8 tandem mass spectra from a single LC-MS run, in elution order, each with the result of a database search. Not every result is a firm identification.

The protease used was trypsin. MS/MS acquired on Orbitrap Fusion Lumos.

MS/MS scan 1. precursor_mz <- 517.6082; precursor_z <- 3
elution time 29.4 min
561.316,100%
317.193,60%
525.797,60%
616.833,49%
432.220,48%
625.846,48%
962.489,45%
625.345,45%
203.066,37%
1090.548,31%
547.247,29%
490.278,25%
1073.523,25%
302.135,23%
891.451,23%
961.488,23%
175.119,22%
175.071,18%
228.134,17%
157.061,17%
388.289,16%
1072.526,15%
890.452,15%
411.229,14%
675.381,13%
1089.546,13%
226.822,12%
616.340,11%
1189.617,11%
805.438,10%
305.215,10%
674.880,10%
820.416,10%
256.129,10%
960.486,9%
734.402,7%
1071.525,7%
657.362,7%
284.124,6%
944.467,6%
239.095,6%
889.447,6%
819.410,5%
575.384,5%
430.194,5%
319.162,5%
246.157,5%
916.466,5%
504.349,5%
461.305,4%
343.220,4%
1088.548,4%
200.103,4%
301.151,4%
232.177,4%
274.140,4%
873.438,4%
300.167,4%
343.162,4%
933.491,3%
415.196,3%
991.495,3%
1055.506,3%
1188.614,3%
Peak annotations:
175.071 a2
175.119 y1
200.103 int QA
203.066 b2
228.134 int VQ
246.157 y2
274.140 a3
284.124 b3-H2O
300.167 y3-NH3
302.135 b3
305.215 cleaved tag
317.193 y3
343.162 int DVQ
415.196 y4-NH3
430.194 b4
432.220 y4
490.278 y6++
504.349 int AK[TMTpro]
525.797 y7++
547.247 y5
561.316 y8++
575.384 int AAK[TMTpro]
616.340 y9-H2O++
616.833 y9-NH3++
625.345 y9++
625.846 y9++ isotope
674.880 y10++
675.381 y10++ isotope
734.402 int AK[TMTpro]DD
Assignment: SDVQAAK[TMTpro]DDAAR (99%)
Modified residues: a TMTpro tag on K7
Error: +0.4 ppm

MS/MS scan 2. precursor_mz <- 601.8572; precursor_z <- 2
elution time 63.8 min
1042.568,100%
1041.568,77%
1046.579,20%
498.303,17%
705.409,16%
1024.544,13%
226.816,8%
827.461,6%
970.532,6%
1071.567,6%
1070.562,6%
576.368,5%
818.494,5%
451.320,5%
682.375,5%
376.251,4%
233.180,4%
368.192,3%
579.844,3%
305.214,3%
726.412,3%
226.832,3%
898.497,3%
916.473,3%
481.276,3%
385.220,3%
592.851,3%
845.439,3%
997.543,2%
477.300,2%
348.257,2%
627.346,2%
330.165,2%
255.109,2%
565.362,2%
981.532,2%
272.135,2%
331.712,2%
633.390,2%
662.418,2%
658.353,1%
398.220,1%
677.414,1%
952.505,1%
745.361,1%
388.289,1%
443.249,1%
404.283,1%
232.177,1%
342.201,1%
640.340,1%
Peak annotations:
255.109 y2-NH3
272.135 y2
305.214 cleaved tag
330.165 int TVE
342.201 int VEL
348.257 a1
368.192 y3-NH3
376.251 b1
385.220 y3
443.249 int TVEL
477.300 b2
481.276 y4-NH3
498.303 y4
576.368 b3
592.851 p-H2O++
627.346 y5
677.414 a4
705.409 b4
726.412 y6
818.494 b5
827.461 y7
Assignment: [TMTpro]-ATVELLN[Ammonia-loss]R (70%)

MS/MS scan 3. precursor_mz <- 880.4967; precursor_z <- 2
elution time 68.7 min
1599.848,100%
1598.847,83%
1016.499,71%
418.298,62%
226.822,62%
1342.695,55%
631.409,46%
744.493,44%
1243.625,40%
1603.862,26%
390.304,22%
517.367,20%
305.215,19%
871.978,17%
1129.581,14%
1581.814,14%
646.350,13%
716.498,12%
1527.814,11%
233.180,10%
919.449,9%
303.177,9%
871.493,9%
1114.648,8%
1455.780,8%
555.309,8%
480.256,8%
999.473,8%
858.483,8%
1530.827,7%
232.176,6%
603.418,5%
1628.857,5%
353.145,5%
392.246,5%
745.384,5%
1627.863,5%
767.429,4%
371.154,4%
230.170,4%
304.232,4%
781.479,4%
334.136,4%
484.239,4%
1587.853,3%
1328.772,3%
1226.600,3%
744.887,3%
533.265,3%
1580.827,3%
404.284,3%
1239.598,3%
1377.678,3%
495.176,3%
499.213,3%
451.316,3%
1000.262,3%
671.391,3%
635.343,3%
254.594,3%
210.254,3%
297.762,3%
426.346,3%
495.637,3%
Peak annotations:
303.177 y2
305.215 cleaved tag
371.154 int PGSE
390.304 a1
418.298 b1
484.239 int PGSEI
517.367 b2
533.265 y4
603.418 a3
631.409 b3
646.350 y5
716.498 a4
744.493 b4
871.493 p-H2O++
871.978 p-NH3++
919.449 y8
999.473 y9-NH3
1016.499 y9
1114.648 b8
1129.581 y10
1226.600 y11-NH3
1243.625 y11
1328.772 b10
1342.695 y12
Assignment: [TMTpro]-IVNLPGSEITQ[Deamidated]QR (95%)
Modified residues: a TMTpro tag on the N-terminus and deamidation on Q11
Error: -0.7 ppm

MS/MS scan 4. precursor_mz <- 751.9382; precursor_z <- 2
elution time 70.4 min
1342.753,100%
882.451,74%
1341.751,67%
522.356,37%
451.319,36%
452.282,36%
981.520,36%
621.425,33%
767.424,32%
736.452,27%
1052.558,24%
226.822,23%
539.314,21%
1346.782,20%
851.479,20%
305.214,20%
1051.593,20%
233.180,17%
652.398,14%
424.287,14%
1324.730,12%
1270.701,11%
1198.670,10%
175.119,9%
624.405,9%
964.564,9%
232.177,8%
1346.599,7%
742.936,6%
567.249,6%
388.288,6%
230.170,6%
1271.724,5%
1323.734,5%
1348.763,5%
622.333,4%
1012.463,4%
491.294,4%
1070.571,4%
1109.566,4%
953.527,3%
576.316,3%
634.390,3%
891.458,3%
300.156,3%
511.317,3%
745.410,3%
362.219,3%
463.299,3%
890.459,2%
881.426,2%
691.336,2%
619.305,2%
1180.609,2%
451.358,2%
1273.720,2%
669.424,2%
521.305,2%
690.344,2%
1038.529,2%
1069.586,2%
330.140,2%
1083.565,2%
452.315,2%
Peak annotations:
305.214 cleaved tag
424.287 a1
451.319 y1
452.282 b1
511.317 a2
521.305 b2-H2O
522.356 y2
539.314 b2
621.425 y3
624.405 a3
634.390 b3-H2O
652.398 b3
736.452 y4
742.936 p-H2O++
767.424 b4
851.479 y5
882.451 b5
953.527 a6
964.564 y6
981.520 b6
1051.593 y7
1052.558 b7
Assignment: [TMTpro]-FSIDDVAK[TMTpro] (99%)
Modified residues: a TMTpro tag on the N-terminus and a TMTpro tag on K8
Error: -1.3 ppm

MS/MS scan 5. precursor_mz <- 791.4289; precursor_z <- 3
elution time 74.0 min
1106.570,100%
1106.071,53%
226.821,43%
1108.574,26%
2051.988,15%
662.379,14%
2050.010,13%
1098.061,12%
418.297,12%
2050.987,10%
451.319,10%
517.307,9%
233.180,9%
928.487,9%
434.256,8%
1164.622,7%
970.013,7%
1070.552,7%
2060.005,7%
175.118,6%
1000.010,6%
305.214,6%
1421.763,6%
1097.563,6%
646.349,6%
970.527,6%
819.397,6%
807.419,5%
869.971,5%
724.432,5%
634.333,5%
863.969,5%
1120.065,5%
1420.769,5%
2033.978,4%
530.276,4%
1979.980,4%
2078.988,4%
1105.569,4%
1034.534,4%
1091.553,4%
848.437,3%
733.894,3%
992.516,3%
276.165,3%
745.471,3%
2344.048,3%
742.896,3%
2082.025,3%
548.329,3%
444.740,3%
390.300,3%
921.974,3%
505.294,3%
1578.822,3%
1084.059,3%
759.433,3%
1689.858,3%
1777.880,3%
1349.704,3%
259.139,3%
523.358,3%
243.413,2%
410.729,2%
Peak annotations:
175.118 y1
259.139 y2-NH3
276.165 y2
305.214 cleaved tag
434.256 b1
505.294 b2
517.307 y4
634.333 b3
646.349 y5
759.433 y6
807.419 b8++
863.969 b9++
869.971 y11++
928.487 b10++
970.013 y13++
992.516 b11++
Assignment: [TMTpro]-EAEYK[TMTpro]D[Dehydrated]WTIEQITR (20%); or [TMTpro]-EAEYK[TMTpro]DWT[Dehydrated]IEQITR (15%)
The peaks do not settle the modification site.

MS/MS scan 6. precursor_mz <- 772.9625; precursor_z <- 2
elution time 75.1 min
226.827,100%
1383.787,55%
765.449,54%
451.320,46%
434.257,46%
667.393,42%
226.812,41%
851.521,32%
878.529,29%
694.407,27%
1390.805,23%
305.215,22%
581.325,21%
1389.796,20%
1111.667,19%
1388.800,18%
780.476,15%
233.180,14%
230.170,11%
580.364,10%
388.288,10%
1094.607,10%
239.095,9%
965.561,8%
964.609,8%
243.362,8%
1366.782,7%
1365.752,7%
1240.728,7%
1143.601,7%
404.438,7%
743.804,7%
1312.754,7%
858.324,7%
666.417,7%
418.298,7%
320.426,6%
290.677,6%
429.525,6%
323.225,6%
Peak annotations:
305.215 cleaved tag
434.257 b1
451.320 y1
580.364 y2
581.325 b2
666.417 a3
667.393 y3
694.407 b3
765.449 b4
780.476 y4
851.521 y5
878.529 b5
964.609 y6
965.561 b6
1094.607 b7
1111.667 y7
Assignment: [TMTpro]-EFLALSEK[TMTpro] (99%)
Modified residues: a TMTpro tag on the N-terminus and a TMTpro tag on K8
Error: -0.2 ppm

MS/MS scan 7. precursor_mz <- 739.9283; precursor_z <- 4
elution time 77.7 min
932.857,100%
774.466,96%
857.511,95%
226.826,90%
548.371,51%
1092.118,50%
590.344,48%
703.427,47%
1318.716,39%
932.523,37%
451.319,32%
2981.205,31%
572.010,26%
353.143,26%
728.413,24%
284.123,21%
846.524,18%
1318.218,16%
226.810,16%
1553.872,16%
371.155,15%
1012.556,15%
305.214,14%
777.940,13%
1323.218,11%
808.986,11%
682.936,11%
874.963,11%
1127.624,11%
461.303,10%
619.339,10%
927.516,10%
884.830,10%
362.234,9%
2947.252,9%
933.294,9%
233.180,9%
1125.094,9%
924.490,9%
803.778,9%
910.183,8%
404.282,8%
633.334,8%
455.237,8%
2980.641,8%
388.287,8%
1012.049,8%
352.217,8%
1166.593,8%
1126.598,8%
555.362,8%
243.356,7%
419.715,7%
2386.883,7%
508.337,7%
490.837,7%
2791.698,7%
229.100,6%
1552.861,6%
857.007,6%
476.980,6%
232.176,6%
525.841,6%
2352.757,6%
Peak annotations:
305.214 cleaved tag
362.234 b1
451.319 y1
461.303 b2
490.837 y3++
548.371 y2
555.362 y4++
590.344 b3
682.936 y7++
703.427 b4
728.413 y15+++
774.466 b5
846.524 y10++
1092.118 y15++
1127.624 y16++
1166.593 b9
Assignment: [TMTpro]-GVELAPGESVPMVGVVEK[TMTpro]PK[TMTpro] and a sodium ion in place of a proton (+21.982 Da), position not fixed by the fragments (90%)

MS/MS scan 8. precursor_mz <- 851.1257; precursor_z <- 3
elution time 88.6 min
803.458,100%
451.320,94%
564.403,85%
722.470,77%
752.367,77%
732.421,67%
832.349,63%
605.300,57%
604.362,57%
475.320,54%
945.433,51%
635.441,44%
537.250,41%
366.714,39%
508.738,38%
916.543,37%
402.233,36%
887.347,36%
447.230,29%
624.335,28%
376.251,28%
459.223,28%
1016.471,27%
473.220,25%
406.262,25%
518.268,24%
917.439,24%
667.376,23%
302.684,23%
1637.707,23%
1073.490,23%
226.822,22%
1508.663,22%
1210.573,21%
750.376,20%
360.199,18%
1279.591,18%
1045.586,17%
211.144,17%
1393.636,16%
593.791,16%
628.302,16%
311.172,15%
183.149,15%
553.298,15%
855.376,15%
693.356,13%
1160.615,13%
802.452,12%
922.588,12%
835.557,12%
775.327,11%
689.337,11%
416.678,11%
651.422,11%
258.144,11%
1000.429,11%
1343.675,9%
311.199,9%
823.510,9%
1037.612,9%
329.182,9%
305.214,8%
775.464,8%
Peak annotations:
258.144 int GLS
305.214 cleaved tag
329.182 int AGLS
406.262 b1
451.320 y1
553.298 b2
564.403 y2
624.335 b3
635.441 y3
722.470 y4
775.327 b4
832.349 b5
835.557 y5
917.439 a6
922.588 y6
945.433 b6
1016.471 b7
1037.612 y7
1073.490 b8
Assignment: [TMTpro]-TM[Oxidation]AC[Trioxidation]GIAGLSVAADSLSAIK[TMTpro] (90%)
Modified residues: a TMTpro tag on the N-terminus, oxidation on M2, trioxidation on C4 and a TMTpro tag on K20
Error: +0.9 ppm